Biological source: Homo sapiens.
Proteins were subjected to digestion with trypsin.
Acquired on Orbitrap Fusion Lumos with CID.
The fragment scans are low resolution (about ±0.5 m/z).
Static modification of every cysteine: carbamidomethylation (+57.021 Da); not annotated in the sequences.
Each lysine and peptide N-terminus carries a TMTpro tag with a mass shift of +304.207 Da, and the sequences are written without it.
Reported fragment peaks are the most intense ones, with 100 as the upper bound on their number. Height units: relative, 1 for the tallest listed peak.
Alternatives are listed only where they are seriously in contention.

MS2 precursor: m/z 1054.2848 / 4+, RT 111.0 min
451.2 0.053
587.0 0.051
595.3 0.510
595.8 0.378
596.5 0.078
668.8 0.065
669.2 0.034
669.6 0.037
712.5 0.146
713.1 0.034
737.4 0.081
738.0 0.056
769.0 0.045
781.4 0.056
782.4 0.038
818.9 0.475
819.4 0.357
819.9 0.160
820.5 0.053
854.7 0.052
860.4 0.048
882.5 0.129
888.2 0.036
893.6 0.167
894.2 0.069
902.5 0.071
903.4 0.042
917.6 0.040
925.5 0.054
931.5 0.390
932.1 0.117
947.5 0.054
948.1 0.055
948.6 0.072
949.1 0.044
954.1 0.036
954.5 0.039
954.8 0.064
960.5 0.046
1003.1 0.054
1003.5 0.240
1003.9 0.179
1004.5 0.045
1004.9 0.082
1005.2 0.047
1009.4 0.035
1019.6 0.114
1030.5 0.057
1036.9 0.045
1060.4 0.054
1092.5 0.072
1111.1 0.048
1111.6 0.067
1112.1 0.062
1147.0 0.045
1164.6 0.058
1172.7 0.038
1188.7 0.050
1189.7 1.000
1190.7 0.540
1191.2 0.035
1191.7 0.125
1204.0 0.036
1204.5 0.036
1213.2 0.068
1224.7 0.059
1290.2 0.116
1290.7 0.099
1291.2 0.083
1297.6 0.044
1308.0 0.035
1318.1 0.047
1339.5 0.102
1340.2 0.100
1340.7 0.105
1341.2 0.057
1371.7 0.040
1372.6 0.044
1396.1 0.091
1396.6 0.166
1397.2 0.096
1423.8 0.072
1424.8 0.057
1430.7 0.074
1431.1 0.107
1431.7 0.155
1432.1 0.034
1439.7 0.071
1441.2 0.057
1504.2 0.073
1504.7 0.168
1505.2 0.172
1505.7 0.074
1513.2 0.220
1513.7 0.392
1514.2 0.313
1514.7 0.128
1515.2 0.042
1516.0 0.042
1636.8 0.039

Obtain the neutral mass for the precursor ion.
4213.110 Da, from (m/z − 1.00728) × 4.

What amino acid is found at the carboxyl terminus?
Lysine (K)

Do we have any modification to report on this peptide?
The answer is no.

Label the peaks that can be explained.
451.2 = y1+; 781.4 = y4+; 882.5 = y5+; 1092.5 = y7+; 1189.7 = y8+; 595.3 = y8++; 1423.8 = y10+; 712.5 = y10++; 737.4 = b10++; 1636.8 = b11+; 818.9 = b11++; 1003.9 = b14++; 1111.1 = b16++; 1339.5 = b21++; 1396.6 = b22++; 1439.7 = b23++; 1513.7 = b24++; 1290.2 = b20++ or y21++; 1431.1 = b23-H2O++ or b23-NH3++; 1504.7 = b24-NH3++ or b24-H2O++; 1190.7 = y8+ isotope; 1424.8 = y10+ isotope

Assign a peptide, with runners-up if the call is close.
YLHLLDGNENYPCLVDADGDVISFPPITNSEK
Probability correct: 0.99

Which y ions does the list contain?
y1, y4, y5, y7, y8 and y10.

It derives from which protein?
Leucine-rich repeat-containing protein 47 (LRRC47, Q8N1G4), residues 438 to 469.

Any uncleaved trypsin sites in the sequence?
Zero missed sites.